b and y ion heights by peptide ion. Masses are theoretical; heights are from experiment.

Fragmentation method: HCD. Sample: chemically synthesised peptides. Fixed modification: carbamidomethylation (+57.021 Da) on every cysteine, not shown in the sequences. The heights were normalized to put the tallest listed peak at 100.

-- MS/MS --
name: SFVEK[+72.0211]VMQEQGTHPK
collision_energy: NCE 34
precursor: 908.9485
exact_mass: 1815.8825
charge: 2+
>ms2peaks
m/z = 147.113 | int = 53 | ann = y1
m/z = 235.108 | int = 92 | ann = b2
m/z = 244.166 | int = 73 | ann = y2
m/z = 334.176 | int = 52 | ann = b3
m/z = 463.219 | int = 59 | ann = b4
m/z = 539.294 | int = 24 | ann = y5
m/z = 796.395 | int = 19 | ann = y7
m/z = 924.453 | int = 26 | ann = y8
m/z = 1055.494 | int = 100 | ann = y9
m/z = 1154.562 | int = 64 | ann = y10
m/z = 1354.678 | int = 30 | ann = y11

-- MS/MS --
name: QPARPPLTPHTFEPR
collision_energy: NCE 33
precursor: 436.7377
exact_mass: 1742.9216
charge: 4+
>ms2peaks
m/z = 175.119 | int = 39 | ann = y1
m/z = 226.119 | int = 3 | ann = b2
m/z = 272.172 | int = 100 | ann = y2
m/z = 393.698 | int = 15 | ann = y6++
m/z = 401.214 | int = 10 | ann = y3
m/z = 442.225 | int = 10 | ann = y7++
m/z = 479.777 | int = 4 | ann = b9++
m/z = 483.265 | int = 3 | ann = y12+++
m/z = 492.749 | int = 3 | ann = y8++
m/z = 506.944 | int = 4 | ann = y13+++
m/z = 539.295 | int = 8 | ann = y14+++
m/z = 548.283 | int = 31 | ann = y4
m/z = 549.291 | int = 10 | ann = y9++
m/z = 597.817 | int = 4 | ann = y10++
m/z = 646.343 | int = 6 | ann = y11++
m/z = 649.330 | int = 50 | ann = y5
m/z = 672.365 | int = 3 | ann = b12++
m/z = 786.389 | int = 11 | ann = y6
m/z = 883.442 | int = 26 | ann = y7
m/z = 958.547 | int = 2 | ann = b9
m/z = 984.490 | int = 3 | ann = y8
m/z = 1097.574 | int = 2 | ann = y9
m/z = 1194.627 | int = 1 | ann = y10

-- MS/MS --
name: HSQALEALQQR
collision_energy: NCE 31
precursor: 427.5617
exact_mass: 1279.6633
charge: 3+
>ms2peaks
m/z = 175.119 | int = 76 | ann = y1
m/z = 177.082 | int = 6 | ann = b3++
m/z = 212.601 | int = 3 | ann = b4++
m/z = 216.122 | int = 13 | ann = y3++
m/z = 225.098 | int = 15 | ann = b2
m/z = 269.143 | int = 11 | ann = b5++
m/z = 272.664 | int = 7 | ann = y4++
m/z = 303.178 | int = 32 | ann = y2
m/z = 333.664 | int = 6 | ann = b6++
m/z = 353.157 | int = 27 | ann = b3
m/z = 369.182 | int = 6 | ann = b7++
m/z = 424.194 | int = 100 | ann = b4
m/z = 429.246 | int = 3 | ann = y7++
m/z = 431.236 | int = 96 | ann = y3
m/z = 464.764 | int = 1 | ann = y8++
m/z = 537.278 | int = 53 | ann = b5
m/z = 544.320 | int = 57 | ann = y4
m/z = 553.783 | int = 1 | ann = b10++
m/z = 615.357 | int = 87 | ann = y5
m/z = 666.321 | int = 36 | ann = b6
m/z = 737.358 | int = 34 | ann = b7
m/z = 744.400 | int = 59 | ann = y6
m/z = 850.442 | int = 1 | ann = b8
m/z = 857.484 | int = 1 | ann = y7

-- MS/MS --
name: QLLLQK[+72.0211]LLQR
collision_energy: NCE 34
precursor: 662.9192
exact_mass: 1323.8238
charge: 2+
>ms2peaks
m/z = 175.119 | int = 31 | ann = y1
m/z = 242.150 | int = 42 | ann = b2
m/z = 303.178 | int = 23 | ann = y2
m/z = 355.234 | int = 39 | ann = b3
m/z = 416.262 | int = 26 | ann = y3
m/z = 429.264 | int = 5 | ann = y6++
m/z = 468.318 | int = 3 | ann = b4
m/z = 485.806 | int = 2 | ann = y7++
m/z = 529.346 | int = 34 | ann = y4
m/z = 542.348 | int = 2 | ann = y8++
m/z = 596.377 | int = 1 | ann = b5
m/z = 729.462 | int = 63 | ann = y5
m/z = 796.493 | int = 2 | ann = b6
m/z = 857.520 | int = 99 | ann = y6
m/z = 970.604 | int = 97 | ann = y7
m/z = 1083.688 | int = 100 | ann = y8
m/z = 1196.772 | int = 9 | ann = y9

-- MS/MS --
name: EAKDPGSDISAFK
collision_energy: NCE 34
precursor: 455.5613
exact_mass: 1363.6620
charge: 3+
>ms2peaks
m/z = 147.113 | int = 100 | ann = y1
m/z = 201.087 | int = 4 | ann = b2
m/z = 294.181 | int = 90 | ann = y2
m/z = 457.217 | int = 13 | ann = b9++
m/z = 536.251 | int = 24 | ann = b11++
m/z = 609.786 | int = 13 | ann = b12++
m/z = 618.317 | int = 22 | ann = y12++
m/z = 913.426 | int = 4 | ann = b9

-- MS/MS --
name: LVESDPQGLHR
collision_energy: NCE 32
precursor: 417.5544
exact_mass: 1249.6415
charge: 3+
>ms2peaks
m/z = 156.593 | int = 2 | ann = y2++
m/z = 175.119 | int = 46 | ann = y1
m/z = 213.160 | int = 40 | ann = b2
m/z = 241.645 | int = 1 | ann = y4++
m/z = 305.675 | int = 1 | ann = y5++
m/z = 312.178 | int = 26 | ann = y2
m/z = 342.202 | int = 6 | ann = b3
m/z = 354.201 | int = 100 | ann = y6++
m/z = 411.714 | int = 13 | ann = y7++
m/z = 425.262 | int = 5 | ann = y3
m/z = 429.234 | int = 2 | ann = b4
m/z = 455.230 | int = 13 | ann = y8++
m/z = 482.283 | int = 49 | ann = y4
m/z = 519.752 | int = 17 | ann = y9++
m/z = 544.261 | int = 3 | ann = b5
m/z = 569.286 | int = 8 | ann = y10++
m/z = 610.342 | int = 20 | ann = y5
m/z = 641.314 | int = 1 | ann = b6
m/z = 707.395 | int = 50 | ann = y6
m/z = 822.422 | int = 8 | ann = y7
m/z = 909.454 | int = 9 | ann = y8
m/z = 1038.496 | int = 1 | ann = y9

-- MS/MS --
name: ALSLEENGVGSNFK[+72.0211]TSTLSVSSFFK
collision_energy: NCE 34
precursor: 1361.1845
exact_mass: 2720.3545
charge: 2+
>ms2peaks
m/z = 147.113 | int = 44 | ann = y1
m/z = 185.128 | int = 45 | ann = b2
m/z = 272.160 | int = 40 | ann = b3
m/z = 294.181 | int = 52 | ann = y2
m/z = 528.282 | int = 29 | ann = y4
m/z = 615.314 | int = 100 | ann = y5
m/z = 714.382 | int = 28 | ann = y6
m/z = 914.498 | int = 34 | ann = y8
m/z = 1403.742 | int = 37 | ann = y12

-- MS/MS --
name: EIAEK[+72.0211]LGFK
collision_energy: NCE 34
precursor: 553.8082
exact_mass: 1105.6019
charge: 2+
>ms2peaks
m/z = 147.113 | int = 24 | ann = y1
m/z = 243.134 | int = 10 | ann = b2
m/z = 294.181 | int = 11 | ann = y2
m/z = 314.171 | int = 1 | ann = b3
m/z = 332.705 | int = 1 | ann = y5++
m/z = 351.203 | int = 48 | ann = y3
m/z = 432.745 | int = 3 | ann = y7++
m/z = 464.287 | int = 38 | ann = y4
m/z = 664.403 | int = 48 | ann = y5
m/z = 793.445 | int = 38 | ann = y6
m/z = 864.483 | int = 100 | ann = y7
m/z = 977.567 | int = 2 | ann = y8

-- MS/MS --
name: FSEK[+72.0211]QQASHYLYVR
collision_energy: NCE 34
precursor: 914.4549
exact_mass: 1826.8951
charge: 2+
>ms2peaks
m/z = 175.119 | int = 81 | ann = y1
m/z = 235.108 | int = 17 | ann = b2
m/z = 274.187 | int = 20 | ann = y2
m/z = 364.150 | int = 6 | ann = b3
m/z = 437.251 | int = 53 | ann = y3
m/z = 550.335 | int = 40 | ann = y4
m/z = 564.266 | int = 16 | ann = b4
m/z = 692.325 | int = 9 | ann = b5
m/z = 713.398 | int = 46 | ann = y5
m/z = 732.883 | int = 12 | ann = y11++
m/z = 797.405 | int = 6 | ann = y12++
m/z = 840.921 | int = 5 | ann = y13++
m/z = 850.457 | int = 50 | ann = y6
m/z = 937.489 | int = 83 | ann = y7
m/z = 1008.526 | int = 99 | ann = y8
m/z = 1115.512 | int = 11 | ann = b9
m/z = 1136.585 | int = 100 | ann = y9
m/z = 1264.643 | int = 78 | ann = y10
m/z = 1278.575 | int = 10 | ann = b10
m/z = 1391.659 | int = 8 | ann = b11
m/z = 1464.759 | int = 19 | ann = y11

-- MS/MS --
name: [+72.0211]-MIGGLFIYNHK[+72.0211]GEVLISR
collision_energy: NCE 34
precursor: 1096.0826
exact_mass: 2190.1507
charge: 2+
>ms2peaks
m/z = 175.119 | int = 100 | ann = y1
m/z = 262.151 | int = 8 | ann = y2
m/z = 374.174 | int = 14 | ann = b3
m/z = 375.235 | int = 5 | ann = y3
m/z = 431.196 | int = 38 | ann = b4
m/z = 544.280 | int = 12 | ann = b5
m/z = 773.452 | int = 14 | ann = y7
m/z = 967.496 | int = 5 | ann = b8
m/z = 973.568 | int = 10 | ann = y8
m/z = 1110.627 | int = 13 | ann = y9
m/z = 1387.733 | int = 22 | ann = y11
m/z = 1418.714 | int = 9 | ann = b11
m/z = 1500.817 | int = 7 | ann = y12

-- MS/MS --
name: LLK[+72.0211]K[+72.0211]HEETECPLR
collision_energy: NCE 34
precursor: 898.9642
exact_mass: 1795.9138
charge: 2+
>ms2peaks
m/z = 175.119 | int = 64 | ann = y1
m/z = 227.175 | int = 13 | ann = b2
m/z = 385.256 | int = 30 | ann = y3
m/z = 427.292 | int = 100 | ann = b3
m/z = 627.408 | int = 8 | ann = b4
m/z = 764.466 | int = 23 | ann = b5
m/z = 893.509 | int = 23 | ann = b6
m/z = 1022.552 | int = 14 | ann = b7
m/z = 1252.642 | int = 14 | ann = b9

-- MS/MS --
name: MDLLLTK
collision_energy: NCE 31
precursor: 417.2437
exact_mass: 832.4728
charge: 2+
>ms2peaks
m/z = 147.113 | int = 27 | ann = y1
m/z = 247.075 | int = 29 | ann = b2
m/z = 248.160 | int = 42 | ann = y2
m/z = 360.159 | int = 4 | ann = b3
m/z = 361.245 | int = 21 | ann = y3
m/z = 473.243 | int = 5 | ann = b4
m/z = 474.329 | int = 14 | ann = y4
m/z = 587.413 | int = 59 | ann = y5
m/z = 687.375 | int = 3 | ann = b6
m/z = 702.440 | int = 100 | ann = y6

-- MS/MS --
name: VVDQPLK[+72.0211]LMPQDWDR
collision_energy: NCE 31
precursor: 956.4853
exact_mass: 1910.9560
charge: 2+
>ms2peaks
m/z = 175.119 | int = 43 | ann = y1
m/z = 199.144 | int = 43 | ann = b2
m/z = 290.146 | int = 4 | ann = y2
m/z = 314.171 | int = 30 | ann = b3
m/z = 442.230 | int = 15 | ann = b4
m/z = 476.225 | int = 23 | ann = y3
m/z = 539.282 | int = 2 | ann = b5
m/z = 597.334 | int = 1 | ann = b10++
m/z = 661.363 | int = 1 | ann = b11++
m/z = 687.348 | int = 2 | ann = y10++
m/z = 719.311 | int = 5 | ann = y5
m/z = 735.874 | int = 11 | ann = y11++
m/z = 816.363 | int = 100 | ann = y6
m/z = 947.404 | int = 65 | ann = y7
m/z = 1060.488 | int = 47 | ann = y8
m/z = 1096.607 | int = 3 | ann = b9
m/z = 1260.604 | int = 28 | ann = y9
m/z = 1373.688 | int = 9 | ann = y10
m/z = 1470.741 | int = 35 | ann = y11
m/z = 1598.800 | int = 1 | ann = y12
m/z = 1713.827 | int = 3 | ann = y13
m/z = 1737.852 | int = 1 | ann = b14